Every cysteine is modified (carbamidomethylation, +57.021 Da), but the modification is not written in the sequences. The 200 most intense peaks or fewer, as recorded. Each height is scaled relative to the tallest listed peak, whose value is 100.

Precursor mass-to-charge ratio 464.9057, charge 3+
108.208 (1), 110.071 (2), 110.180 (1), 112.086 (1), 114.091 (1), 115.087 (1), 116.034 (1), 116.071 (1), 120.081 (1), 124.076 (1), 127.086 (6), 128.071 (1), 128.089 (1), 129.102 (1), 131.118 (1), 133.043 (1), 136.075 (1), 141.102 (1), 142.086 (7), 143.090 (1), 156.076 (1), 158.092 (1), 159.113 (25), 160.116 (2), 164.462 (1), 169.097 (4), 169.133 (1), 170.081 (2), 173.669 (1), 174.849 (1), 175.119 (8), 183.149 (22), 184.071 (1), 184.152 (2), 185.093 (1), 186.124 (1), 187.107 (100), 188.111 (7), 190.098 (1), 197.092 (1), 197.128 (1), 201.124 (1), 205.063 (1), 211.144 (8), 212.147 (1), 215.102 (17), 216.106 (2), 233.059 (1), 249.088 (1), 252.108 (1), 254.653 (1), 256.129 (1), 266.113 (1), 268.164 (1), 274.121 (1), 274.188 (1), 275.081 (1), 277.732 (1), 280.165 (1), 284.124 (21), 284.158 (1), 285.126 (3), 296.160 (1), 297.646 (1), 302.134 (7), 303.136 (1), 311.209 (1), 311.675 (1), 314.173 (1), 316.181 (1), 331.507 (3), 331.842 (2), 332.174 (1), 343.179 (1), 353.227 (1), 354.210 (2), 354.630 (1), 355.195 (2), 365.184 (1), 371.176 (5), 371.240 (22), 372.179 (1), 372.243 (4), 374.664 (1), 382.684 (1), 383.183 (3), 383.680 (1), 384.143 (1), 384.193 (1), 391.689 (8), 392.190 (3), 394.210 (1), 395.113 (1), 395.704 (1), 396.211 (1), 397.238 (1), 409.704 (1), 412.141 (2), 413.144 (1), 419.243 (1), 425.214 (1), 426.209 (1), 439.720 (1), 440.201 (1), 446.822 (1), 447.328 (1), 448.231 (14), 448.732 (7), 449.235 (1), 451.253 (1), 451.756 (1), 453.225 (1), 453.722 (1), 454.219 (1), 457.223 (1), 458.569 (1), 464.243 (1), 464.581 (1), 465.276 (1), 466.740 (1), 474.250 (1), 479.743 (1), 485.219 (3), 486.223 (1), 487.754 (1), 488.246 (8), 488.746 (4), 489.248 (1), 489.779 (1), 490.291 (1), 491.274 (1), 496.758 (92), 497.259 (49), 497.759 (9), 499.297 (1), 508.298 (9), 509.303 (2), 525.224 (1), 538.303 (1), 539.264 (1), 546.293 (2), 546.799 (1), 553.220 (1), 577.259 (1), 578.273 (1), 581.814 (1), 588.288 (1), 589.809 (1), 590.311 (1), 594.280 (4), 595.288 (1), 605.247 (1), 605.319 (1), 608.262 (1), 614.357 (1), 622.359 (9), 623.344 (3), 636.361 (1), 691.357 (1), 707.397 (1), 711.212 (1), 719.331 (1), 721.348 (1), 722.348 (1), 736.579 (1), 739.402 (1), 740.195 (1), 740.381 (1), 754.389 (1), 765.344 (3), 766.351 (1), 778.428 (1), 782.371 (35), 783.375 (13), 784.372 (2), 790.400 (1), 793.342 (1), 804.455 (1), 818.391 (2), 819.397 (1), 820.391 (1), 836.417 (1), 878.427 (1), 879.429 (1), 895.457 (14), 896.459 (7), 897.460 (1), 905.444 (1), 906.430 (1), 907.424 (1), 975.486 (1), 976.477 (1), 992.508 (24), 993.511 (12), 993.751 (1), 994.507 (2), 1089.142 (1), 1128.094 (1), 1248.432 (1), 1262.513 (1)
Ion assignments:
m/z 175.119: y1
m/z 274.188: y2
m/z 371.240: y3
m/z 186.124: y3 2+
m/z 508.298: y4
m/z 254.653: y4 2+
m/z 311.675: y5 2+
m/z 782.371: y6
m/z 391.689: y6 2+
m/z 895.457: y7
m/z 448.231: y7 2+
m/z 992.508: y8
m/z 496.758: y8 2+
m/z 546.293: y9 2+
m/z 589.809: y10 2+
m/z 215.102: b2
m/z 302.134: b3
m/z 158.092: y1-NH3
m/z 353.227: y3-H2O
m/z 354.210: y3-NH3
m/z 490.291: y4-H2O
m/z 491.274: y4-NH3
m/z 605.319: y5-NH3
m/z 765.344: y6-NH3
m/z 878.427: y7-NH3
m/z 439.720: y7-NH3 2+
m/z 975.486: y8-NH3
m/z 488.246: y8-NH3 2+
m/z 197.092: b2-H2O
m/z 284.124: b3-H2O
m/z 187.107: a2
m/z 169.133: VP-CO internal
m/z 183.149: PL-CO internal
m/z 197.128: VP internal
m/z 211.144: PL internal
m/z 252.108: NH internal
m/z 274.121: LC internal
m/z 275.081: CN internal
m/z 284.158: SVP internal
m/z 371.176: PLC internal
m/z 412.141: CNH internal
m/z 485.219: PLCN internal
m/z 525.224: LCNH internal
m/z 719.331: PLCNHP internal
m/z 110.071: Imm-H
m/z 112.086: Imm-R-NH3
m/z 133.043: Imm-C(cam)
m/z 184.152: PL-CO internal M+1
m/z 188.111: a2 M+1
m/z 212.147: PL internal M+1
m/z 216.106: b2 M+1
m/z 285.126: b3-H2O M+1
m/z 303.136: b3 M+1
m/z 372.179: PLC internal M+1
m/z 372.243: y3 M+1
m/z 392.190: y6 2+ M+1
m/z 413.144: CNH internal M+1
m/z 448.732: y7 2+ M+1
m/z 449.235: y7 2+ M+2
m/z 486.223: PLCN internal M+1
m/z 488.746: y8-NH3 2+ M+1
m/z 489.248: y8-NH3 2+ M+2
m/z 497.259: y8 2+ M+1
m/z 497.759: y8 2+ M+2
m/z 509.303: y4 M+1
m/z 546.799: y9 2+ M+1
m/z 590.311: y10 2+ M+1
m/z 766.351: y6-NH3 M+1
m/z 783.375: y6 M+1
m/z 784.372: y6 M+2
m/z 879.429: y7-NH3 M+1
m/z 896.459: y7 M+1
m/z 897.460: y7 M+2
m/z 993.511: y8 M+1
m/z 994.507: y8 M+2
Match: DVSVPLCNHPVR
Estimated confidence: 99%
Next best: none
Modified residues: only the fixed ones
Molecular formula: C59H97N19O18S
Calculated mass: 1391.6980 Da
Precursor neutral mass: 1391.695 Da

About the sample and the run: The data were collected using HCD fragmentation. No biological sample was used; the peptides were synthesised.